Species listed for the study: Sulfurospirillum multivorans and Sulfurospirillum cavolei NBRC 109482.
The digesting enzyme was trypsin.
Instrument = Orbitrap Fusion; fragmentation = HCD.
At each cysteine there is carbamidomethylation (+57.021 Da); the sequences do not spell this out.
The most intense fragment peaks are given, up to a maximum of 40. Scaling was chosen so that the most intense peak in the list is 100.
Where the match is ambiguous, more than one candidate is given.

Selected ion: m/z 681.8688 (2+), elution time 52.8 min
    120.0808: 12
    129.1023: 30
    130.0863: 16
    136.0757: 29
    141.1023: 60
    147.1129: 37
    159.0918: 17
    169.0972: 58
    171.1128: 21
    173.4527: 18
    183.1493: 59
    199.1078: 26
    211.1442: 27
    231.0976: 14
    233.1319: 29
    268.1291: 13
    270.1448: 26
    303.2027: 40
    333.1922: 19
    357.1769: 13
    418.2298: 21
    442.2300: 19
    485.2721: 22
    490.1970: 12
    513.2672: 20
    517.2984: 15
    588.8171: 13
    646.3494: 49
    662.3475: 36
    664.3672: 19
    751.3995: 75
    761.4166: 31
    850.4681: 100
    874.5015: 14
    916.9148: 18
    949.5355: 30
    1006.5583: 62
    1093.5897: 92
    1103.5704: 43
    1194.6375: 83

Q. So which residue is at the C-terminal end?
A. K = lysine.

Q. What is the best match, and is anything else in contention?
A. APTSGVVSFVDGVK [0.99]

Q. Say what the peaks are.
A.
* 850.4681 = y_8
* 1093.5897 = y_11
* 1194.6375 = y_12
* 751.3995 = y_7
* 1006.5583 = y_10
* 141.1023 = a_2
* 169.0972 = b_2
* 646.3494 = y_13 2+
* 303.2027 = y_3
* 147.1129 = y_1
* 129.1023 = y_1-H2O
* 949.5355 = y_9
* 270.1448 = b_3
* 199.1078 = int(PT)
* 485.2721 = a_6
* 171.1128 = int(PT-CO)
* 418.2298 = y_4
* 513.2672 = b_6
* 664.3672 = y_6
* 442.2300 = int(PTSGV)
* 130.0863 = y_1-NH3
* 517.2984 = y_5
* 588.8171 = y_12-H2O 2+
* 357.1769 = b_4
* 120.0808 = F immonium
Probable co-eluting peptide: M(+15.99)INDLVADSLTR, 2+, precursor 682.35. Ions: b_4 490.1970, y_6 662.3475, y_7 761.4166, y_8 874.5015, y_10 1103.5704